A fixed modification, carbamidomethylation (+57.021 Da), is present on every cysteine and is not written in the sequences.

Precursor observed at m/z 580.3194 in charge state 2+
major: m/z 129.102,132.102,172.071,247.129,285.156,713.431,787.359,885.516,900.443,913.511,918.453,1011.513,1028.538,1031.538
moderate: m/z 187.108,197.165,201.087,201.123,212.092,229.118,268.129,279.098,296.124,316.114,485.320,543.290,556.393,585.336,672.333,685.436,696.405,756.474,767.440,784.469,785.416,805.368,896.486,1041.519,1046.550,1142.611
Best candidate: KISRVEAEDL - 0.99
Modified residues: none
Monoisotopic mass: 1158.6245 Da
Matched intensity: 67%
Order taken from the database: S3-R4, V5-E6
Explained peaks: 132.102 [y1]; 247.129 [y2]; 918.453 [y8]; 1031.538 [y9]; 485.320 [b4]; 713.431 [b6]; 784.469 [b7]; 913.511 [b8]; 1028.538 [b9]; 229.118 [y2-18]; 900.443 [y8-18]; 696.405 [b6-17]; 767.440 [b7-17]; 896.486 [b8-17]; 1011.513 [b9-17]; 685.436 [a6]; 756.474 [a7]; 885.516 [a8]; 201.087 [internal EA]; 201.123 [internal IS]; 316.114 [internal AED]

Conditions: The biological material was derived from Caenorhabditis elegans. The protease used was chymotrypsin.